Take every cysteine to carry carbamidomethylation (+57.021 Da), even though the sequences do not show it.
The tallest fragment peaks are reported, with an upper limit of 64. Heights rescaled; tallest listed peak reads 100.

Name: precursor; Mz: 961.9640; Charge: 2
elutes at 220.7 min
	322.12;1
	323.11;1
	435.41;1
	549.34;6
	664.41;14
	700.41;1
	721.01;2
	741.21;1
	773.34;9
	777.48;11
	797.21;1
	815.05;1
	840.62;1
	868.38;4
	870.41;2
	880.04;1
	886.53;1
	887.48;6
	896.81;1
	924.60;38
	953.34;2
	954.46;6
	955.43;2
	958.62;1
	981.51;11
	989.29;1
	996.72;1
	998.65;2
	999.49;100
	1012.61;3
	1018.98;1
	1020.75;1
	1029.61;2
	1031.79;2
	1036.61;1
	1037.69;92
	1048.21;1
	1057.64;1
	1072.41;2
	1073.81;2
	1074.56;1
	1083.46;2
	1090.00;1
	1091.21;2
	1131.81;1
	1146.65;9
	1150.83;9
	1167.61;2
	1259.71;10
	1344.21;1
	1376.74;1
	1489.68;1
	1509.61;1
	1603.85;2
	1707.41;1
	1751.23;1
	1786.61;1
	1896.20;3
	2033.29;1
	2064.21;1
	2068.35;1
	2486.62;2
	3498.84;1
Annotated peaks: 435.41 [y3], 549.34 [y4], 664.41 [y5], 773.34 [b7], 777.48 [y6], 868.38 [b8-H2O], 886.53 [b8], 924.60 [y7], 981.51 [b9-H2O], 999.49 [b9], 1037.69 [y8], 1146.65 [b10], 1150.83 [y9], 1259.71 [b11]
Candidates, best first:
#1 DEEGQDVLIFIDNIFR, 99%
Molecular formula: C86H131N21O29
Precursor mass error: -14.9 ppm
Bond coverage: 7 of 15
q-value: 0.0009
Precursor neutral mass: 1921.913 Da
Order taken from the database: D1-V7, I14-R16

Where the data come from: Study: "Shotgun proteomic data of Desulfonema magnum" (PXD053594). The sample was taken from Desulfonema magnum str. Montpellier. Peptides were generated by digestion with trypsin. MS instrument: Bruker Daltonics amaZon series. Fragment m/z values are accurate only to about 0.5.